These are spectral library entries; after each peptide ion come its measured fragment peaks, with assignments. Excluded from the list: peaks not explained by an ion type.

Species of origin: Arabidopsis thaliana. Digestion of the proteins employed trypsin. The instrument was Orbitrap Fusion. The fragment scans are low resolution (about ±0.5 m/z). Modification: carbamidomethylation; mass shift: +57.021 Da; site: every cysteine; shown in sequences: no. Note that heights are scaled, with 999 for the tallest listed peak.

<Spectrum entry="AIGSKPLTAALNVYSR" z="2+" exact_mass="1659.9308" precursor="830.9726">
<x>185.0 242.0 311.1 312.1 329.1 439.2 457.3 738.9 994.5 1204.7 1332.8 1477.0 1477.9</x>
<h>40 37 24 51 94 39 78 65 50 999 27 47 48</h>
<ann>"b2" "b3" "b4-H2O" "b4-NH3" "b4" "b5-H2O" "b5" "y14++" "y9" "y11" "y12" "y14" "y14 iso1"</ann>
</Spectrum>
How sure: 99%